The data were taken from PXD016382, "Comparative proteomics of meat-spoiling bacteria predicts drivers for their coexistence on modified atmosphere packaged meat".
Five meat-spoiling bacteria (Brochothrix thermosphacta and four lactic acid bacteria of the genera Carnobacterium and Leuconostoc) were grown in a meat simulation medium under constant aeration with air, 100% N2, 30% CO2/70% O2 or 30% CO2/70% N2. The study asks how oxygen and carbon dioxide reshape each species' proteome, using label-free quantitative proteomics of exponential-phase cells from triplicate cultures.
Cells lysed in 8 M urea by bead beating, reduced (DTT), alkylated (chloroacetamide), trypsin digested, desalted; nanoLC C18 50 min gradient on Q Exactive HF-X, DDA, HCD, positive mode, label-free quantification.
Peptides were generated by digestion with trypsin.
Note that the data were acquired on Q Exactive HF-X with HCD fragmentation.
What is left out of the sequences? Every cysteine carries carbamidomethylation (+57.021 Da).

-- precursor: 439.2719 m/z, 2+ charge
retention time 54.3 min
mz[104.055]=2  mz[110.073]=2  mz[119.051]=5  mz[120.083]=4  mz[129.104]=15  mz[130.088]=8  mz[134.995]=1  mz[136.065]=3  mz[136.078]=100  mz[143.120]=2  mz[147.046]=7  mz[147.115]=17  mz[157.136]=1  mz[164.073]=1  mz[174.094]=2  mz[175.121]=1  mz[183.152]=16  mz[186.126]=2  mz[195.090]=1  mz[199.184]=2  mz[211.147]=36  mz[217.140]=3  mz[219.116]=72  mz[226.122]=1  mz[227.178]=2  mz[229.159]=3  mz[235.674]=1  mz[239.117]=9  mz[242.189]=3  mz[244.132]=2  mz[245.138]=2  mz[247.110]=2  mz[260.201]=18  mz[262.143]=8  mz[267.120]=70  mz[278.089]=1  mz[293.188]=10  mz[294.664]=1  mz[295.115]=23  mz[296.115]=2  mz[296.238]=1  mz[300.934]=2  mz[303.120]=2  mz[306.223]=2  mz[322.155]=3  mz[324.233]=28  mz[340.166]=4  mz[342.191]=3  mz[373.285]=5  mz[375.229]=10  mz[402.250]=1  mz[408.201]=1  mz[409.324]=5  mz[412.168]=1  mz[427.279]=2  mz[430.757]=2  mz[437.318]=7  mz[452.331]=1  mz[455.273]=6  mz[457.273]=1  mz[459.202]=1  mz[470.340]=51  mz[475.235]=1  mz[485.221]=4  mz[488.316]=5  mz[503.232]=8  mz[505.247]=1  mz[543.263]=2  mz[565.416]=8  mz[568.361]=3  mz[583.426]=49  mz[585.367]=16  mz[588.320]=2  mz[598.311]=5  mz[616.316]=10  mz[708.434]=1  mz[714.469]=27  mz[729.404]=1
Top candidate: YMLPLIK [very high]
Molecular formula: C43H72N8O9S
Intensity explained: 66%
Bonds covered: 6 of 6
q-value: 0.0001
Organism: Brochothrix thermosphacta
Precursor neutral mass: 876.529 Da
Order not shown by the fragments: none
Peak labels: 104.055 is immonium M | 129.104 is y1-H2O | 130.088 is y1-NH3 | 136.078 is immonium Y | 147.115 is y1 | 183.152 is internal LP-CO | 199.184 is internal LI-CO | 211.147 is internal LP | 227.178 is internal LI | 235.674 is y4^2 | 242.189 is y2-H2O | 260.201 is y2 | 267.120 is a2 | 295.115 is b2 | 324.233 is internal LPL | 342.191 is internal MLP | 373.285 is y3 | 408.201 is b3 | 430.757 is prec-NH3^2 | 437.318 is internal LPLI | 452.331 is y4-H2O | 455.273 is internal MLPL | 470.340 is y4 | 583.426 is y5 | 714.469 is y6